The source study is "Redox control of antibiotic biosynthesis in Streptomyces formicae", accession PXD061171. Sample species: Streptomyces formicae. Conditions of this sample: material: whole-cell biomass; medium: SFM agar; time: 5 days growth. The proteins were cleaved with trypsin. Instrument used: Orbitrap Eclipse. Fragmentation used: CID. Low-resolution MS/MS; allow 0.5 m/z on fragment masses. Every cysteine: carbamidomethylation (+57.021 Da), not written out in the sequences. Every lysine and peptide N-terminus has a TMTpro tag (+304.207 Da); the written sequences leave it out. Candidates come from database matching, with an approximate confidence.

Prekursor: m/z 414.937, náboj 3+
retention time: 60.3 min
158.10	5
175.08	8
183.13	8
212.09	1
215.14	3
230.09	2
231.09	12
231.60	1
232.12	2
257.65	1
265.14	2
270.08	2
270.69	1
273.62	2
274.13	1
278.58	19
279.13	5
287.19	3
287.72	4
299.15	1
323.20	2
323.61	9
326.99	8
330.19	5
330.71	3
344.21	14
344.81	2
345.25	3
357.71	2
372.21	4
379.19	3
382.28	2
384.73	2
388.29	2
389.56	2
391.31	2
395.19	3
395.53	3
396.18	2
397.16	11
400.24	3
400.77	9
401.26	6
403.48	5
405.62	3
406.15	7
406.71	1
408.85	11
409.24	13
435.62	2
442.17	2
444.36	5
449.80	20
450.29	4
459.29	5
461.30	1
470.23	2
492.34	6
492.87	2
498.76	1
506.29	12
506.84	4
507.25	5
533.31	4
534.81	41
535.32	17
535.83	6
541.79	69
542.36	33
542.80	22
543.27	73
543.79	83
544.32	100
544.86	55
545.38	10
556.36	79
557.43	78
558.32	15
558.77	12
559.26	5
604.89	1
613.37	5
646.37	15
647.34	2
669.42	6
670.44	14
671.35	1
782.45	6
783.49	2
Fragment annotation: 175.08 y1, 459.29 y4, 556.36 y5, 278.58 y5^2+, 782.45 y7, 231.09 b1^2+, 344.21 b3^2+, 449.80 b5^2+, 506.29 b6^2+, 534.81 b7^2+, 670.44 b3-NH3, 409.24 parent-H2O^3+, 671.35 b3-NH3 isotope, 783.49 y7 isotope
Rank 1: RLLPNLGR
Confidence: high
Not ruled out: none in contention
PTMs: only the fixed ones | Calculated mass: 1241.7893 Da | Bonds covered: 6 of 7 | Precursor neutral mass: 1241.789 Da | Order not fixed by the main ion series: none